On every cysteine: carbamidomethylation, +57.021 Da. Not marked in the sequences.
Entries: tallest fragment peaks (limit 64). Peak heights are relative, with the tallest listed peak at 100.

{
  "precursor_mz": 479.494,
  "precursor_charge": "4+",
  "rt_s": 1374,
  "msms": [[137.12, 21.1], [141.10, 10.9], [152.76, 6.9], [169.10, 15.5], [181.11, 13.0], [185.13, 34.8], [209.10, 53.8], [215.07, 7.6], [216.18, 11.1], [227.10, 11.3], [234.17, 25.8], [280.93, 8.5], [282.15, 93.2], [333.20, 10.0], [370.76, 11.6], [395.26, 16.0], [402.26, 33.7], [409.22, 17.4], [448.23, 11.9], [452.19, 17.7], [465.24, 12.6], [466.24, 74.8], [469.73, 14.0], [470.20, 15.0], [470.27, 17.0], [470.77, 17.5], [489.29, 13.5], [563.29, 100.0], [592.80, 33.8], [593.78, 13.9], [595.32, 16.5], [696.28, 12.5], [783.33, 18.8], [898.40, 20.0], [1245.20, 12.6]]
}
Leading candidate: HASSSPESPK[Label:13C(6)15N(2)]PAPAPGSHR[Label:13C(6)15N(4)]
Match confidence: probable, 90%
Modifications: a heavy SILAC label on K10 and a heavy SILAC label on R19 | Cleavages seen: 8 of 18 | Protein: Serine/arginine repetitive matrix protein 2 (SRRM2, Q9UQ35) | Organism: Homo sapiens | Measured neutral mass: 1913.947 Da
Fragment matches: 141.10 = PA-CO internal, 169.10 = PA internal, 181.11 = a2, 185.13 = y1, 209.10 = b2, 227.10 = PE internal, 234.17 = PK[Label:13C(6)15N(2)] internal, 282.15 = y5²⁺, 402.26 = PK[Label:13C(6)15N(2)]PA internal, 409.22 = y3, 448.23 = y4-H2O, 452.19 = b5-H2O, 466.24 = y4, 470.20 = b5, 563.29 = y5, 592.80 = b12²⁺, 783.33 = b8

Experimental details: Taxon: Homo sapiens. The sample: strain: HEK293; material: cells; extract: streptavidin pulldown; silac mix: light naive cells vs heavy SBP-tagged eIF4A1-expressing cells. The digesting enzyme was trypsin. Mass spectrometer: Q Exactive.